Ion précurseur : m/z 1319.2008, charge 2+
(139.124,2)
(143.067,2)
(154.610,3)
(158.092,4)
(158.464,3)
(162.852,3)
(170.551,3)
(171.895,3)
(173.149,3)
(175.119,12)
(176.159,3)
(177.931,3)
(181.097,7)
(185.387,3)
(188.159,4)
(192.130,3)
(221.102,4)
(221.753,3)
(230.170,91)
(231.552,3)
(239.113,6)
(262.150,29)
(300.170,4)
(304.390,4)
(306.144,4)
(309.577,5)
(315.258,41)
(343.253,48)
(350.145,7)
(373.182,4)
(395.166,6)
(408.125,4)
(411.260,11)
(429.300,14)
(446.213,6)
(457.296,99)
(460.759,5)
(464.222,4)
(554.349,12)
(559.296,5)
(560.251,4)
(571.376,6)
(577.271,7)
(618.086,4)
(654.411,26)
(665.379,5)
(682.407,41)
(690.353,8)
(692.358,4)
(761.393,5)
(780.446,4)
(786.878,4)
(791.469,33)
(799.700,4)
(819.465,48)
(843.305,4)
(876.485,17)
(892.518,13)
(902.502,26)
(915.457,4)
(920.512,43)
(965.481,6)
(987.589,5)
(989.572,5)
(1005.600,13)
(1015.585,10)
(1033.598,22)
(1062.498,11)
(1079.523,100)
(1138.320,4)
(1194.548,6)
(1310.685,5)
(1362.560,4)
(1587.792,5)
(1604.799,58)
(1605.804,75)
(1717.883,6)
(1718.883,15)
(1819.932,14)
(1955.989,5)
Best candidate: [+229.1629]-INPQHTIPTLVDNGFALWESR (prob. 0.50) / [+229.1629]-LNPQHTIPTLVDNGFAIWESR (prob. 0.50)
The I/L forms fit the peaks equally well.
Measured neutral mass: 2636.387 Da
Fragment assignments, taking the likeliest candidate:
175.119	y1 +R
262.150	y2 +S
577.271	y4 +WE
690.353	y5 +L
761.393	y6 +A
965.481	y8 +GF
1079.523	y9 +N
1194.548	y10 +D
1604.799	y14
1717.883	y15 +I
1955.989	y17 +HT
343.253	b1 +[+229.1629]-I
457.296	b2 +N
554.349	b3 +P
682.407	b4 +Q
819.465	b5 +H
920.512	b6 +T
1033.598	b7 +I
158.092	y1-17
373.182	y3-18
1062.498	y9-17
665.379	b4-17
902.502	b6-18
1015.585	b7-18
315.258	a1
429.300	a2
654.411	a4
791.469	a5
892.518	a6
1005.600	a7
1310.685	p-17^2
221.102	int HT-18
239.113	int HT
300.170	int LW
411.260	int PTLV
464.222	int PQHT
230.170	whole tag
1605.804	y14 13C

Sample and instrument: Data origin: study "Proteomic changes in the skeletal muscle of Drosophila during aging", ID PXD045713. The sample under study is from Drosophila melanogaster. Recorded for this sample: run type: fraction series; strain: w1118; material: thorax (skeletal muscle), male; mixed conditions: age 1 week and 8 weeks; fraction: 3. Digestion: trypsin. Which instrument and fragmentation? Orbitrap Fusion and HCD.